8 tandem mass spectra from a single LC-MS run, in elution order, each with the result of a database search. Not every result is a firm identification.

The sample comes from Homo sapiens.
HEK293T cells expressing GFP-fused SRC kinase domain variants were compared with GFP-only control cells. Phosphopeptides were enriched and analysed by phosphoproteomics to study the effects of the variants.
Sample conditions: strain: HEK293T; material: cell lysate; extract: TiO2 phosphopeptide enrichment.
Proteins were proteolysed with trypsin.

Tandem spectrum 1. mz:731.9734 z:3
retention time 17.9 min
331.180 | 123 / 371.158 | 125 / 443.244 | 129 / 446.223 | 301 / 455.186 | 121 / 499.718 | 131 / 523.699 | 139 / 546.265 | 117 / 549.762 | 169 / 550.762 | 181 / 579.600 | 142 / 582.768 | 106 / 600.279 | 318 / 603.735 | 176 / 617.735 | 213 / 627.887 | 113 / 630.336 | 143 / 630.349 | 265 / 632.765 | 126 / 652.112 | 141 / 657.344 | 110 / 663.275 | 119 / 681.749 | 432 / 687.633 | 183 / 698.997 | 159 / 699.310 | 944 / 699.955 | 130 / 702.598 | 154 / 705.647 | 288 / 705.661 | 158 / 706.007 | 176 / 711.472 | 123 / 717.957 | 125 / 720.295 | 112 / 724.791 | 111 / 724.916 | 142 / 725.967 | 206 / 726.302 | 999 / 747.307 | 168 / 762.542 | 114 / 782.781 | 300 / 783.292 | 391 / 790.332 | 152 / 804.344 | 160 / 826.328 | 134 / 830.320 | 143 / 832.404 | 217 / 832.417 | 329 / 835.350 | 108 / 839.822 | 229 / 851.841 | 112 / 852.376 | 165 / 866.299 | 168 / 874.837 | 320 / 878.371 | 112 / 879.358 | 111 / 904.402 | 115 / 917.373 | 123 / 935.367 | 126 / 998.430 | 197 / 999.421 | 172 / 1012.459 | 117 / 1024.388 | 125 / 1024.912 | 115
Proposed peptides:
1) [Gln->pyro-Glu]-QRGSETGS[Phospho]ETHESDLAPSDK (0.40)
2) [Gln->pyro-Glu]-QRGS[Phospho]ETGSETHESDLAPSDK (0.35)
3) [Gln->pyro-Glu]-QRGSET[Phospho]GSETHESDLAPSDK (0.15)
Localization is not certain.
Labelled peaks, taking the likeliest candidate: 726.302 = prec-NH3+++, 699.310 = b7, 681.749 = b12++, 874.837 = b16++, 600.279 = y11++, 446.223 = y4, 782.781 = b14++, 630.349 = y6, 832.404 = y8, 725.967 = prec-H2O+++, 998.430 = b10-H3PO4, 549.762 = y10++, 866.299 = b8, 790.332 = b15-H3PO4++, 830.320 = b15-H2O++, 499.718 = b10-H3PO4++, 935.367 = y17++, 632.765 = b12-H3PO4++, 371.158 = int. APSD, 1024.388 = b19++, 455.186 = int. THES

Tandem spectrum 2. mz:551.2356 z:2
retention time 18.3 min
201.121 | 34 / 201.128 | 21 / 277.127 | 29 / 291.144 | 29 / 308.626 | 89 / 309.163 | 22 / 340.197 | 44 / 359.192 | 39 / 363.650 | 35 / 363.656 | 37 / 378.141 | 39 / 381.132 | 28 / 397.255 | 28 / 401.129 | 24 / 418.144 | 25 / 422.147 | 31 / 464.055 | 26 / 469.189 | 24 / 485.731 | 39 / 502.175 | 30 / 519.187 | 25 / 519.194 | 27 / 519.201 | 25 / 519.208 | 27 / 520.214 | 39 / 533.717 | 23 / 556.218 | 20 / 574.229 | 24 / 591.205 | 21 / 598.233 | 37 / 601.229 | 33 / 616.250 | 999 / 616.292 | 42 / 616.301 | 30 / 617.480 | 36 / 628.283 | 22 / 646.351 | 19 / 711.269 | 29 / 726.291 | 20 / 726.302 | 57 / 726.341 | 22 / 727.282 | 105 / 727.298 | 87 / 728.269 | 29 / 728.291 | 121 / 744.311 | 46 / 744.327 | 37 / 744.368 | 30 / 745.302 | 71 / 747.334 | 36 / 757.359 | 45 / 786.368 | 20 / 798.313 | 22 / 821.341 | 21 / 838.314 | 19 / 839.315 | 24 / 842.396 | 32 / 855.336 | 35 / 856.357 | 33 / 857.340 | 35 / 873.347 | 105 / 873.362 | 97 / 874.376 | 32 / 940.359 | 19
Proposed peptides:
1) DLEQPTY[Phospho]R (0.99)
Precursor mass error: +2.4 ppm
Labelled peaks: 616.250 = y4, 873.347 = y6, 727.282 = y5-NH3, 308.626 = y4++, 726.302 = y5-H2O, 744.311 = y5, 598.233 = y4-H2O, 855.336 = y6-H2O, 363.650 = y5-H2O++, 201.121 = a2, 502.175 = y3-NH3, 519.194 = y3, 418.144 = y2, 401.129 = y2-NH3, 469.189 = b4-NH3

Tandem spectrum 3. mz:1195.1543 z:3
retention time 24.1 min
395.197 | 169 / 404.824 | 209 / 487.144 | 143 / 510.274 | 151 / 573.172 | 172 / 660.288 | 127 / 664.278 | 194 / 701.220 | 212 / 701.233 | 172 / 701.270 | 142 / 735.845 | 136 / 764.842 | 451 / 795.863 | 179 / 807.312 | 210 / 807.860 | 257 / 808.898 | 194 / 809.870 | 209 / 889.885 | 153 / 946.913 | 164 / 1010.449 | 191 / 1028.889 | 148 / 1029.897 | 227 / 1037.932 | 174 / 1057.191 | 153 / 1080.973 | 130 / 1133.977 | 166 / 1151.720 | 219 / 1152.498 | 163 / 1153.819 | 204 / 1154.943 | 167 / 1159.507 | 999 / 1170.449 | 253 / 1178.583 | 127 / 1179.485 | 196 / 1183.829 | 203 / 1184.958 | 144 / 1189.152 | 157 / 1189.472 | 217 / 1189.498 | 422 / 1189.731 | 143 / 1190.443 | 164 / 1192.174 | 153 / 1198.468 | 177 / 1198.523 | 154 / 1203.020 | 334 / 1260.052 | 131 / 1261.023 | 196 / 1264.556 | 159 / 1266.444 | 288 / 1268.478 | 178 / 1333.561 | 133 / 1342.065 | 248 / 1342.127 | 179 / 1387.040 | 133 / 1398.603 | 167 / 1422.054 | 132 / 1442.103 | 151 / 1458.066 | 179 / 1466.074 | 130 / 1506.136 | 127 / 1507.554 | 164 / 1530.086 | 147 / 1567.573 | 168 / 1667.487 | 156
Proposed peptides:
1) QGGY[Phospho]SQSNYNSPGSGQNYSGPPSSYQSSQGGYGR (0.85)
Precursor mass error: +1.8 ppm
Labelled peaks: 1159.507 = y23++, 1203.020 = y24++, 1266.444 = b11, 807.860 = y16++, 1189.472 = prec-NH3+++, 1010.449 = y19++, 573.172 = b5, 701.233 = b6, 395.197 = y3, 1398.603 = y27++, 1507.554 = b14, 1189.152 = prec-H2O+++, 1442.103 = y28++, 735.845 = y14++, 1260.052 = y25++, 1506.136 = y29++

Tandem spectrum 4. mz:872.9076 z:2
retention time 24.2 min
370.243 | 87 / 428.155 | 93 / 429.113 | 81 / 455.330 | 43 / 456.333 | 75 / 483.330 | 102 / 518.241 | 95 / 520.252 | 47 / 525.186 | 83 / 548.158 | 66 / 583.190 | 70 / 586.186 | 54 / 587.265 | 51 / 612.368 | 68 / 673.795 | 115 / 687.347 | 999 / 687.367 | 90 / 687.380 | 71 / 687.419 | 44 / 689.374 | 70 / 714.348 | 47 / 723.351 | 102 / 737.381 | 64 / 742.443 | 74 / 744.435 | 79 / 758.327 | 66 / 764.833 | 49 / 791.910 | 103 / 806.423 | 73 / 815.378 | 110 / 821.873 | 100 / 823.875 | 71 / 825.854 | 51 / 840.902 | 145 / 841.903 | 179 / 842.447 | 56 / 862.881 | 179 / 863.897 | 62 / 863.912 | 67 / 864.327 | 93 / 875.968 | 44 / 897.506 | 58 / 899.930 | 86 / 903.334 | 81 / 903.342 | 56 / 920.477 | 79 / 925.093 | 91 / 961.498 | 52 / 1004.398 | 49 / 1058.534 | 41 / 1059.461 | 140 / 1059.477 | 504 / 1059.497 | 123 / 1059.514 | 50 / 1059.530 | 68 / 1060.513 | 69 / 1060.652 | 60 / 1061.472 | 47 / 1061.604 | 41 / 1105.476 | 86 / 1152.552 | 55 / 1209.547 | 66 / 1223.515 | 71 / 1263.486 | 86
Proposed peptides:
1) KLQLEETM[Oxidation]PS[Phospho]PYGR (0.65)
2) KLQLEETM[Oxidation]PSPY[Phospho]GR (0.20)
Localization is not certain.
Labelled peaks, taking the likeliest candidate: 840.902 = prec-CH4SO++, 483.330 = b4, 518.241 = y9-H3PO4++, 370.243 = b3, 612.368 = b5, 863.897 = prec-H2O++, 903.342 = y7, 842.447 = b7, 1004.398 = y8, 455.330 = a4

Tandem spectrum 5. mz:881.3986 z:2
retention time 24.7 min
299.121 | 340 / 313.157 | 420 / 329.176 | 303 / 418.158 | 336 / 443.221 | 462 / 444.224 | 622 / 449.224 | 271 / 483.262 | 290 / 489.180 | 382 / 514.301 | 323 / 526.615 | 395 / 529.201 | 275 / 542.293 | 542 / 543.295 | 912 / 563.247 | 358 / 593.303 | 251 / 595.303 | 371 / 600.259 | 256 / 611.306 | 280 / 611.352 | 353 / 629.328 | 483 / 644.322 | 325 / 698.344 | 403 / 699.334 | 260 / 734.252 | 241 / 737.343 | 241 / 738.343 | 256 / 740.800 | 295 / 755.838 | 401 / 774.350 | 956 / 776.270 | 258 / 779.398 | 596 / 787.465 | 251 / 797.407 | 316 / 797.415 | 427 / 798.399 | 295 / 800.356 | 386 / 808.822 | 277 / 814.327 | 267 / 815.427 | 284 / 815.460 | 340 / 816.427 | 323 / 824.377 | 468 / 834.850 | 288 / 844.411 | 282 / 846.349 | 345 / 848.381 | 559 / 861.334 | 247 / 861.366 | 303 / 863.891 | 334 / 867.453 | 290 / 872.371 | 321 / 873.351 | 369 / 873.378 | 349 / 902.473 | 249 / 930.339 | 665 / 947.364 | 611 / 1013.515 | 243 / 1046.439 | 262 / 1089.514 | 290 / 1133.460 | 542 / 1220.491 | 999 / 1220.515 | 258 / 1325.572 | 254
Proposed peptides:
1) SQLNVSSVSEQNAY[Phospho]R (0.99)
Precursor mass error: +5.4 ppm
Labelled peaks: 1220.491 = y10, 930.339 = y7-NH3, 947.364 = y7, 542.293 = b5, 1133.460 = y9, 629.328 = b6, 443.221 = b4, 797.415 = b8-H2O, 698.344 = b7-H2O, 489.180 = y3, 514.301 = a5, 872.371 = prec-H2O++, 329.176 = b3, 798.399 = b8-NH3, 815.427 = b8, 611.306 = b6-H2O, 1046.439 = y8, 699.334 = b7-NH3, 902.473 = b9

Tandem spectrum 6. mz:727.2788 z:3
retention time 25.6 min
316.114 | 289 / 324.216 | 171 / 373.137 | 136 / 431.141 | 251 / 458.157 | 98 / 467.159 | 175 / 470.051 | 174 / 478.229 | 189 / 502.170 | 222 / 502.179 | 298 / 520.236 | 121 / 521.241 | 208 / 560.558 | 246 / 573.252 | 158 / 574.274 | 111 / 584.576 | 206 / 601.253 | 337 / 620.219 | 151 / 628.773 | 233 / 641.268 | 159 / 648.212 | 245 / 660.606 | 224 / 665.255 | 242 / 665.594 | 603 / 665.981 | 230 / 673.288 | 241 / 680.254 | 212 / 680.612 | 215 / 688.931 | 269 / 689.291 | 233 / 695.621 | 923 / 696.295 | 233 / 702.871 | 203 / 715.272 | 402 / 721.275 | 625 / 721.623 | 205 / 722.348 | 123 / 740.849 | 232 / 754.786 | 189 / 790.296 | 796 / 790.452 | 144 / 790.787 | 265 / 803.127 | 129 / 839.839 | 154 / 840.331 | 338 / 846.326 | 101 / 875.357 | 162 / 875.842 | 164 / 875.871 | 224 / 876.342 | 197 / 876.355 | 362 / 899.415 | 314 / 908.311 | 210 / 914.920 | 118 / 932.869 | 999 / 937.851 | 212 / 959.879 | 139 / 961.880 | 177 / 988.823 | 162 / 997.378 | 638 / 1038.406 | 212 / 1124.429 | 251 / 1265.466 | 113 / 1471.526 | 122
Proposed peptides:
1) DAEDAVYGRDGY[Phospho]DYDGYR (0.65)
2) DAEDAVY[Phospho]GRDGYDYDGYR (0.15)
3) DAEDAVYGRDGYDY[Phospho]DGYR (0.05)
Localization is not certain.
Labelled peaks, taking the likeliest candidate: 932.869 = y15++, 790.296 = y12++, 997.378 = y16++, 721.275 = prec-H2O+++, 601.253 = b6, 502.179 = b5, 316.114 = b3, 431.141 = b4, 665.255 = y16+++, 673.288 = y5, 680.254 = y10++, 875.357 = y14++, 573.252 = a6, 839.839 = y13++

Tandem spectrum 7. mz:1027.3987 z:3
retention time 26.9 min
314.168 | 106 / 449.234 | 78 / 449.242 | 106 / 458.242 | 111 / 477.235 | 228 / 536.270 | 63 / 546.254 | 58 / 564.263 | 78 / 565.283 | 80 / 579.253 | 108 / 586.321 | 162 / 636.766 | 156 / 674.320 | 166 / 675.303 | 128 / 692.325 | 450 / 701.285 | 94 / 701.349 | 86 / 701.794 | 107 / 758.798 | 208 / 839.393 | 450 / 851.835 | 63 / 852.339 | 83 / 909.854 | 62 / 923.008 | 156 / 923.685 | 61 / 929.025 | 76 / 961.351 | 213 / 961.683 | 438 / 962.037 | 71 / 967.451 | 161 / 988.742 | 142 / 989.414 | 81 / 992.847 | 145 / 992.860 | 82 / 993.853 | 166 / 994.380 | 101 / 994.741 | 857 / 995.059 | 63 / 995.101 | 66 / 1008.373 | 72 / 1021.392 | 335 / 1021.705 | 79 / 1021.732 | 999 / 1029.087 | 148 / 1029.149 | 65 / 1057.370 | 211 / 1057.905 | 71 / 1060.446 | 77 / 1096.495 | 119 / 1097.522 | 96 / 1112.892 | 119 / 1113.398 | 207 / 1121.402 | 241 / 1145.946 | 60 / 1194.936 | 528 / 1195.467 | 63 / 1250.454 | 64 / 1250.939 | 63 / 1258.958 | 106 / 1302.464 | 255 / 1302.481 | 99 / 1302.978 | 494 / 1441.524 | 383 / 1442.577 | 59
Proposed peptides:
1) VVDYSQFQES[Phospho]DDADEDY[Phospho]GRDSGPPTK (0.99)
Precursor mass error: +3.2 ppm
Labelled peaks: 1021.732 = prec-NH3+++, 994.741 = prec-H3PO4+++, 1194.936 = y20++, 839.393 = b7, 692.325 = b6, 961.683 = y24+++ M+1, 1441.524 = y24++, 1021.392 = prec-H2O+++, 1121.402 = y19++, 477.235 = b4, 961.351 = y24+++, 1057.370 = y18++, 758.798 = y13++, 1113.398 = y19-NH3++ M+1, 674.320 = b6-H2O, 586.321 = y6, 967.451 = b8, 923.008 = y23+++, 636.766 = y11++, 992.847 = y17++, 675.303 = b6-NH3, 1096.495 = b9, 1112.892 = y19-NH3++, 579.253 = y10++, 314.168 = b3, 449.242 = a4, 1258.958 = y21++, 994.380 = y25+++, 1302.481 = y22++, 701.285 = y12++, 701.349 = y7, 852.339 = y15++ M+1, 564.263 = b5, 1008.373 = y18-H3PO4++, 1250.454 = y21-NH3++, 851.835 = y15++, 536.270 = a5, 1145.946 = y20-H3PO4++, 546.254 = b5-H2O

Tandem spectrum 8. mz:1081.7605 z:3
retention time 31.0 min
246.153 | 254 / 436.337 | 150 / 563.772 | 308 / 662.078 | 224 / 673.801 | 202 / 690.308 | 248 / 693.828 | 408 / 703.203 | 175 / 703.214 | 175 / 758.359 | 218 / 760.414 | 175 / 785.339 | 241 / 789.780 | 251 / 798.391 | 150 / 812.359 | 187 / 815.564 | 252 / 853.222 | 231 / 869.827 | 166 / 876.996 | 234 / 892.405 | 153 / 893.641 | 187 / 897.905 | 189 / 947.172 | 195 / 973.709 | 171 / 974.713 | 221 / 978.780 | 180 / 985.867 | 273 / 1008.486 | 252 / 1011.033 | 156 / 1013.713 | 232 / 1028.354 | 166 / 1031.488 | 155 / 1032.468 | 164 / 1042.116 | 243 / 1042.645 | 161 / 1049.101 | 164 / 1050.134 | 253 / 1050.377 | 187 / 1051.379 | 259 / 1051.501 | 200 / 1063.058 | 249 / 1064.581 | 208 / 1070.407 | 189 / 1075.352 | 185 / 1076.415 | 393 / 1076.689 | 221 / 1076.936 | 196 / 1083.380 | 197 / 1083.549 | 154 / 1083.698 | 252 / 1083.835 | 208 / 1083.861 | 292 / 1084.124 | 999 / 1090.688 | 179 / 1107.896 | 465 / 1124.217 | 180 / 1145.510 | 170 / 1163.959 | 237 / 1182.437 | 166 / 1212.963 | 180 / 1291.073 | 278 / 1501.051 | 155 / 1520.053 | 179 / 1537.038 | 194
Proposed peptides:
1) DNDDDQSDKGTY[Phospho]TIELENPNS[Phospho]EEVEAR (0.25)
2) DNDDDQS[Phospho]DKGTY[Phospho]TIELENPNSEEVEAR (0.10)
3) DNDDDQSDKGTY[Phospho]T[Phospho]IELENPNSEEVEAR (0.05)
4) DNDDDQSDKGT[Phospho]Y[Phospho]TIELENPNSEEVEAR (0.05)
Localization is not certain.
Labelled peaks, taking the likeliest candidate: 246.153 = y2, 1163.959 = b20-H2O++, 703.214 = b6, 1049.101 = prec-H3PO4+++